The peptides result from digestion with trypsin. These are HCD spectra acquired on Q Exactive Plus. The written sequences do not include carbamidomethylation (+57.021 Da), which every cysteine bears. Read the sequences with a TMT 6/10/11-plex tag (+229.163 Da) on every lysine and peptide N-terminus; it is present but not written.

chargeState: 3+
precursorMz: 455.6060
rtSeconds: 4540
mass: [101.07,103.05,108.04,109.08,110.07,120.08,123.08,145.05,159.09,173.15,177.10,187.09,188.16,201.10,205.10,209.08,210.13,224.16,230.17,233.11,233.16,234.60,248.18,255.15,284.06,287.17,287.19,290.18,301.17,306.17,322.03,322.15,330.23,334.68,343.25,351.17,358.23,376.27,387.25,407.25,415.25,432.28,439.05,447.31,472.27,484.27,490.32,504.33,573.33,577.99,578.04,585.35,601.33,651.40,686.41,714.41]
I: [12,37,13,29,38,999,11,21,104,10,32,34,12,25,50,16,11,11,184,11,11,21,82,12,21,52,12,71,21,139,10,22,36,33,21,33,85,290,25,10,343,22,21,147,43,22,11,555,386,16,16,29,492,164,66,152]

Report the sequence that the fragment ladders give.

The 3+ precursor ion, m/z 455.6060, has neutral mass 1363.796 Da.

Beginning at water plus a proton (19.018), read the y ions from the C-terminus:
y1 376.27: +357.25 = K(+229.16)
y2 447.31: +71.04 = A
y3 504.33: +57.02 = G
y4 651.40: +147.07 = F
The whole peptide (MH+) lies 713.40 above the last y ion, matching an unassigned stretch

From a start of one proton (1.007), the b ions read from the N-terminal end:
b1 287.19: +286.18 = G with the terminal +229.16
b2 358.23: +71.04 = A
b3 415.25: +57.02 = G
b4 601.33: +186.08 = W
b5 714.41: +113.08 = L/I

Result: GAGWLFGAK, 1363.802 Da (calculated). The steps do not tell L from I, so the letters chosen there are not shown by the ladders.

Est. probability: 99%
Matched peaks: Imm-F = 120.08, y3+ = 504.33, b4+ = 601.33, a4+ = 573.33, b3+ = 415.25, y1+ = 376.27, tag ion = 230.17, y4+ = 651.40, b5+ = 714.41, y2+ = 447.31, Imm-W = 159.09, b2+ = 358.23, a5+ = 686.41, internal FG = 205.10, a2+ = 330.23, internal FG-CO = 177.10, a3+ = 387.25, b1+ = 287.19, y2++ = 224.16